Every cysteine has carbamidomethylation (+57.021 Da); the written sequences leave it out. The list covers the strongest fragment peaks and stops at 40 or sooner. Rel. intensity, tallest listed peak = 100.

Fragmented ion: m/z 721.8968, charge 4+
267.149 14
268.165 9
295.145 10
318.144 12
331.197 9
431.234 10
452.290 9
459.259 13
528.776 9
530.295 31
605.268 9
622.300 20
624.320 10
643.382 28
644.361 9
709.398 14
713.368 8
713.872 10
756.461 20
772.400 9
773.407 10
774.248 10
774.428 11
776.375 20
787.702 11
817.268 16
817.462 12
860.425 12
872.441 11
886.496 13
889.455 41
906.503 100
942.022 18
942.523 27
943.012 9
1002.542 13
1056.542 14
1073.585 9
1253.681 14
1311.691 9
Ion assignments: y3 +SPK (331.197); y5 +GA (459.259); y6 +A (530.295); y7 +I (643.382); y8 +I (756.461); y13 (1253.681); y18^2+ (906.503); y19^2+ +A (942.022); b2 +FF (295.145); b6 (622.300); b8 +PG (776.375); b9 +L (889.455); b10 +I (1002.542); b11 +A (1073.585); b6-17 (605.268); b9-17 (872.441); b11-17 (1056.542); a2 (267.149); int(PGL) (268.165); int(PGY) (318.144); int(PGYL) (431.234); int(PGLIA) (452.290); y19^2+ 13C (942.523)
Call: FFNAAAPGLIAPGYLKGDEPVIIAGASPK
P(correct): 0.90
Modifications: none
Monoisotopic mass: 2883.5535 Da
Explained intensity: 72%
Protein match: DUF2169 domain-containing protein (MXAN_7132, Q1CWH8)
Location: 252-280
Organism: Myxococcus xanthus
Measured neutral mass: 2883.558 Da
Stretches of unproven order: N3-A6, P7-G8, P12-K16, G17-V21, G25-A26, S27-K29

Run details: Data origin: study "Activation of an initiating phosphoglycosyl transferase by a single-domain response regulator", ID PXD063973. Species sampled: Myxococcus xanthus DK 1622. Conditions of this sample: strain: DK1622 background; material: cells. Proteins were subjected to digestion with trypsin. How were the spectra acquired? On Orbitrap Exploris 480, using HCD.